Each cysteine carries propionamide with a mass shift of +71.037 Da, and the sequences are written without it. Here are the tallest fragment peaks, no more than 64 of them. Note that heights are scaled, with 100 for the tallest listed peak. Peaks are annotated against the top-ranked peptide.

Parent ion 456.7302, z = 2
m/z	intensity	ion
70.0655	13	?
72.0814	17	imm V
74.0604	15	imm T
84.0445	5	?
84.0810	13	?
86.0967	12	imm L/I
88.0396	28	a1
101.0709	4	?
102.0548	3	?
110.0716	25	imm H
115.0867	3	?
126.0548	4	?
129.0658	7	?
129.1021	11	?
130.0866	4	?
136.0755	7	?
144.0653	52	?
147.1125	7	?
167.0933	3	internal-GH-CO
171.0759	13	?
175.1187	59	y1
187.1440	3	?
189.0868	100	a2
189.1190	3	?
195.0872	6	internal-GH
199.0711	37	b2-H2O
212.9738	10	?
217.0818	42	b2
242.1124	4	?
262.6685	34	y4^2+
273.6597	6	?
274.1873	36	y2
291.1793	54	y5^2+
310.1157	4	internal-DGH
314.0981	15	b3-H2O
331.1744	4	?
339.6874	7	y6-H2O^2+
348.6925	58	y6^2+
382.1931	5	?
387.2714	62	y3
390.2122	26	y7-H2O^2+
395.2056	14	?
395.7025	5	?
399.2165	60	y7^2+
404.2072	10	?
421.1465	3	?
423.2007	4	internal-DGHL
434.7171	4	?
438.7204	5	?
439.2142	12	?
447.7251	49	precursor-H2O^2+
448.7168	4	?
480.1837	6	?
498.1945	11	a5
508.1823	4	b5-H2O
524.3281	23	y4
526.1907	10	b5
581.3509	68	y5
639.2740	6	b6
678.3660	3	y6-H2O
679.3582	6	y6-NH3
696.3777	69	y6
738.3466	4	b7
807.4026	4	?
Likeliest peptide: DTDGHLVR
ID confidence: firm
Theoretical neutral mass: 911.4461 Da; Matched intensity: 79%; Cleavages seen: 7 of 7; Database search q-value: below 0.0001; From protein: Na(+)/H(+) exchange regulatory cofactor NHE-RF3 (PDZK1, Q3T0X8); Residues: 29-36; Measured neutral mass: 911.446 Da

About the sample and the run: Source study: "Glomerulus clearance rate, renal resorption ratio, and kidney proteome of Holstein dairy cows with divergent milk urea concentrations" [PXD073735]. Origin (species): Bos taurus. Sample conditions: strain: German Holstein; material: kidney cortex and medulla; medium: total mixed ration, 15% crude protein. The proteins were cleaved with trypsin. Mass spectrometer used: Q Exactive HF.